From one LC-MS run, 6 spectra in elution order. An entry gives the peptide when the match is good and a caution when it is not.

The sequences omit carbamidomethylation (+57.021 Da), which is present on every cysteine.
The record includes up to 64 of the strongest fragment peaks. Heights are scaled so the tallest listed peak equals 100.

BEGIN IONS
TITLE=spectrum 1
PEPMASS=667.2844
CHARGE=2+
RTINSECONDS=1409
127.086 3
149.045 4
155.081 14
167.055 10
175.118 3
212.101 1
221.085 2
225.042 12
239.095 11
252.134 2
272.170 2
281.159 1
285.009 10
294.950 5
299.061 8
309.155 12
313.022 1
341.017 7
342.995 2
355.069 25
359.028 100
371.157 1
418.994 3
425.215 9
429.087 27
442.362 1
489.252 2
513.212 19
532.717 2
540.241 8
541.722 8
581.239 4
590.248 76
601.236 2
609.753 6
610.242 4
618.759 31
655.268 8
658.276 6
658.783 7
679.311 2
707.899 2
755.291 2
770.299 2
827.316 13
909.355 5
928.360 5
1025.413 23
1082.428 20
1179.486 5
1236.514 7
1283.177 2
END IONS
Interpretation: PGPGPTGDDDYSR [0.99]
Calculated monoisotopic mass: 1332.5582 Da
Taxon: Homo sapiens
Marked peaks: 175.118 [y1]; 425.215 [y3]; 540.241 [y4]; 655.268 [y5]; 770.299 [y6]; 827.316 [y7]; 928.360 [y8]; 1025.413 [y9]; 513.212 [y9(2+)]; 1082.428 [y10]; 541.722 [y10(2+)]; 1179.486 [y11]; 590.248 [y11(2+)]; 1236.514 [y12]; 618.759 [y12(2+)]; 155.081 [b2]; 252.134 [b3]; 309.155 [b4]; 679.311 [b8]; 909.355 [b10]; 532.717 [y10-18(2+)]; 581.239 [y11-18(2+)]; 609.753 [y12-18(2+)]; 610.242 [y12-17(2+)]; 489.252 [b6-18]; 127.086 [a2]; 281.159 [a4]; 658.276 [parent-18(2+)]; 212.101 [internal GPG]; 371.157 [internal PTGD]; 658.783 [parent-18(2+) iso1]

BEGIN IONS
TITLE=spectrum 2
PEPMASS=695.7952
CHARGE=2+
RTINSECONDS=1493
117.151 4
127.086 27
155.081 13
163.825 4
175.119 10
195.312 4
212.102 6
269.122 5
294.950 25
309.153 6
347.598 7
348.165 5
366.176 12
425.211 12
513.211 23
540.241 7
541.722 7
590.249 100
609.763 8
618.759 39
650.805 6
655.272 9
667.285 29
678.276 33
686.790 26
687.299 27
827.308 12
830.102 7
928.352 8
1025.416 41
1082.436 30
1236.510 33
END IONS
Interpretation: GPGPGPTGDDDYSR [0.99]
Calculated monoisotopic mass: 1389.5797 Da
Taxon: Homo sapiens
Marked peaks: 175.119 [y1]; 425.211 [y3]; 540.241 [y4]; 655.272 [y5]; 827.308 [y7]; 928.352 [y8]; 1025.416 [y9]; 513.211 [y9(2+)]; 1082.436 [y10]; 541.722 [y10(2+)]; 590.249 [y11(2+)]; 1236.510 [y12]; 618.759 [y12(2+)]; 667.285 [y13(2+)]; 155.081 [b2]; 212.102 [b3]; 309.153 [b4]; 366.176 [b5]; 348.165 [b5-18]; 127.086 [a2]; 686.790 [parent-18(2+)]

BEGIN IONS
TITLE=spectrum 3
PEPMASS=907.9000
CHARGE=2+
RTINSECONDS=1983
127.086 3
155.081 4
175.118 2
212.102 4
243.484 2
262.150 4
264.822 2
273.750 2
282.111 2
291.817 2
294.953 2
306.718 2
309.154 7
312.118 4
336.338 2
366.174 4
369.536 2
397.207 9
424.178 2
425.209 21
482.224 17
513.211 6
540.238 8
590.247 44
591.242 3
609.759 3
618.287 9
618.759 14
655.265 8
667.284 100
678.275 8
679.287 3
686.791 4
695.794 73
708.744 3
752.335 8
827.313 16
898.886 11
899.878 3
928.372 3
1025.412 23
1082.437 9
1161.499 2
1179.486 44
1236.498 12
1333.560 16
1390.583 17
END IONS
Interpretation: (pyro)-QEALGPGPGPTGDDDYSR [0.90]
Calculated monoisotopic mass: 1813.7755 Da
Taxon: Homo sapiens
Marked peaks: 175.118 [y1]; 262.150 [y2]; 540.238 [y4]; 655.265 [y5]; 827.313 [y7]; 1025.412 [y9]; 513.211 [y9(2+)]; 1082.437 [y10]; 1179.486 [y11]; 590.247 [y11(2+)]; 1236.498 [y12]; 618.759 [y12(2+)]; 1333.560 [y13]; 667.284 [y13(2+)]; 695.794 [y14(2+)]; 752.335 [y15(2+)]; 312.118 [b3]; 482.224 [b5]; 1390.583 [b15]; 609.759 [y12-18(2+)]; 686.791 [y14-18(2+)]; 618.287 [b7-18]; 898.886 [parent-18(2+)]; 127.086 [internal GP-28]; 155.081 [internal GP]; 212.102 [internal GPG]; 309.154 [internal GPGP]

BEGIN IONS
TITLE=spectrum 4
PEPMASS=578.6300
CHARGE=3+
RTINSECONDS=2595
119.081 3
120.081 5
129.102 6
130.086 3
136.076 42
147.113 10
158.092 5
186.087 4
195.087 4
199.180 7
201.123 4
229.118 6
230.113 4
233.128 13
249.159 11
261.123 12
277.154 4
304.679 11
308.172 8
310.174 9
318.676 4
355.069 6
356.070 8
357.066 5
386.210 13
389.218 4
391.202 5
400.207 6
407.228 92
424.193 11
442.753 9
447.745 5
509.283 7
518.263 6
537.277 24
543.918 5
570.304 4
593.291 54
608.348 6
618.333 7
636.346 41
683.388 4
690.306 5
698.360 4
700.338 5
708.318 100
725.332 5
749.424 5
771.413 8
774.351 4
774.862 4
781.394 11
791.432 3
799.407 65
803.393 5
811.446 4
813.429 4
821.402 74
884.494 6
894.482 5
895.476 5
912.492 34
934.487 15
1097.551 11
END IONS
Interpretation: TQGHLVYLLDGEPYK isolated at M+1 [0.90]
Calculated monoisotopic mass: 1731.8832 Da
Taxon: Homo sapiens
Marked peaks: 147.113 [y1]; 310.174 [y2]; 407.228 [y3]; 593.291 [y5]; 708.318 [y6]; 821.402 [y7]; 934.487 [y8]; 1097.551 [y9]; 230.113 [b2]; 424.193 [b4]; 537.277 [b5]; 636.346 [b6]; 318.676 [b6(2+)]; 799.407 [b7]; 400.207 [b7(2+)]; 912.492 [b8]; 129.102 [y1-18]; 130.086 [y1-17]; 389.218 [y3-18]; 518.263 [y4-18]; 690.306 [y6-18]; 803.393 [y7-18]; 618.333 [b6-18]; 781.394 [b7-18]; 391.202 [b7-18(2+)]; 894.482 [b8-18]; 447.745 [b8-18(2+)]; 509.283 [a5]; 608.348 [a6]; 771.413 [a7]; 884.494 [a8]; 158.092 [internal QG-28]; 186.087 [internal QG]; 195.087 [internal GH]; 201.123 [internal LD-28]; 229.118 [internal LD]; 233.128 [internal PY-28]; 249.159 [internal YL-28]; 261.123 [internal PY]; 277.154 [internal YL]; 308.172 [internal GHL]; 136.076 [Y immonium]

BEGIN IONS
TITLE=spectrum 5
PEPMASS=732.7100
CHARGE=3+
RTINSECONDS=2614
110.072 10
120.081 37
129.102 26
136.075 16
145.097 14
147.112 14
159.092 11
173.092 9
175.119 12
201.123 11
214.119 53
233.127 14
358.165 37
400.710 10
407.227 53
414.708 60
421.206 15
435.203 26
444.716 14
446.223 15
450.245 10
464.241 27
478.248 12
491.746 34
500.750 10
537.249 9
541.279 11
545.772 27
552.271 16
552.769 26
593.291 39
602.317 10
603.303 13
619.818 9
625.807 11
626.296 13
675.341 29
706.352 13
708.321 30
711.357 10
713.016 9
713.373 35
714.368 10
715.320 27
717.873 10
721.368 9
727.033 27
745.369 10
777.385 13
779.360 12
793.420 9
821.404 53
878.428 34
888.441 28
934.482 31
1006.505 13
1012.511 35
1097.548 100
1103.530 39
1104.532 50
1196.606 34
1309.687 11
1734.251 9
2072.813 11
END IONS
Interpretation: ATPGHTQGHLVYLLDGEPYK [0.99]
Calculated monoisotopic mass: 2195.1011 Da
Taxon: Homo sapiens
Marked peaks: 147.112 [y1]; 407.227 [y3]; 593.291 [y5]; 708.321 [y6]; 821.404 [y7]; 934.482 [y8]; 1097.548 [y9]; 1196.606 [y10]; 1309.687 [y11]; 1012.511 [y18(2+)]; 675.341 [y18(3+)]; 173.092 [b2]; 500.750 [b10(2+)]; 129.102 [y1-18]; 435.203 [b9-18(2+)]; 491.746 [b10-18(2+)]; 541.279 [b11-18(2+)]; 145.097 [a2]; 727.033 [parent-17(3+)]; 110.072 [H immonium]; 136.075 [Y immonium]

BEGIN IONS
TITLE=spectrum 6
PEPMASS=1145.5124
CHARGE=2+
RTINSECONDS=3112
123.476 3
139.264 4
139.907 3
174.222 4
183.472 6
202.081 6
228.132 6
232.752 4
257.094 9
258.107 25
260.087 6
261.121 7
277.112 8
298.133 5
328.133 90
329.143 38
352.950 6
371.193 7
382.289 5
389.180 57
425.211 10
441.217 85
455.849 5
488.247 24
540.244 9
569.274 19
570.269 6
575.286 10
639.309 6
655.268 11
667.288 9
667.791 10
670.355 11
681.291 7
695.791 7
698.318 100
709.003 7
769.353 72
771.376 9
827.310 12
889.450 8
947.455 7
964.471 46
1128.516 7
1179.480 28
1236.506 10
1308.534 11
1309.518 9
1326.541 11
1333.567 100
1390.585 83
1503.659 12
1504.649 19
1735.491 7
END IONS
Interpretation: CLALQ(deam)EALGPGPGPTGDDDYSR [0.75]; alternatively CLALQEALGPGPGPTGDDDYSR isolated at M+1 [0.15]
The extra dalton could be deamidation or an isotope peak.
Taxon: Homo sapiens
Marked peaks, taking the likeliest candidate: 425.211 [y3]; 540.244 [y4]; 655.268 [y5]; 827.310 [y7]; 1179.480 [y11]; 1236.506 [y12]; 1333.567 [y13]; 667.288 [y13(2+)]; 1390.585 [y14]; 695.791 [y14(2+)]; 1503.659 [y15]; 569.274 [b5-18]; 570.269 [b5-17]; 698.318 [b6-18]; 769.353 [b7-18]; 371.193 [internal EALG]; 667.791 [y13(2+) iso1]; 1504.649 [y15 iso1]

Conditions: Source species: Homo sapiens. Ions fragmented via HCD.